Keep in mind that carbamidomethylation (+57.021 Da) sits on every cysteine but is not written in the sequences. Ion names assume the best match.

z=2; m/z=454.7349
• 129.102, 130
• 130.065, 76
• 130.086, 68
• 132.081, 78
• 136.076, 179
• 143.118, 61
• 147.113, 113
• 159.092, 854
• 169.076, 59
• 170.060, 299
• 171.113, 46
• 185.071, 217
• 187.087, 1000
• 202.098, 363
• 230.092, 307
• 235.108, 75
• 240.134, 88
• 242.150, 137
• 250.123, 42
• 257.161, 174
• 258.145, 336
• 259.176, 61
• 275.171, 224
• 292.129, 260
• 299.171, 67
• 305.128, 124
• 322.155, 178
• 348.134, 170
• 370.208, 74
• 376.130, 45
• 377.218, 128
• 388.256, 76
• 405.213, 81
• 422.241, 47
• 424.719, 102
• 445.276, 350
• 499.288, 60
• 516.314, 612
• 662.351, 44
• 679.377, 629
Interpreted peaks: y(1) (147.113), y(2) (275.171), y(3) (388.256), y(4) (445.276), y(5) (516.314), y(6) (679.377), b(1) (230.092), y(1)-H2O (129.102), y(1)-NH3 (130.086), y(2)-H2O (257.161), y(2)-NH3 (258.145), y(5)-NH3 (499.288), y(6)-NH3 (662.351), a(1) (202.098), internal-GL-CO (143.118), internal-GL (171.113), internal-YA (235.108), internal-LQ (242.150), internal-YAG (292.129), internal-GLQ (299.171), internal-AGLQ (370.208), internal-YAGL (405.213), immonium Y (136.076), immonium W (159.092)
Assignment: (carb)-WYAGLQK (prob. 99%)
Modified residues: carbamylation on the N-terminus
Theoretical neutral mass: 907.4552 Da
Precursor mass error: +0.0 ppm
Cleavages seen: 6 of 6
Protein's organism: Homo sapiens
Observed mass: 907.455 Da

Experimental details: The biological material was derived from Homo sapiens. Experimental condition: clinical group: histologically normal; time: adult; material: monocytes; extract: basic reversed-phase peptide fractionation; method: basic reversed-phase fractionation, LTQ Orbitrap Elite; fraction: 15. Proteolysis was carried out with trypsin. Fragmentation | HCD.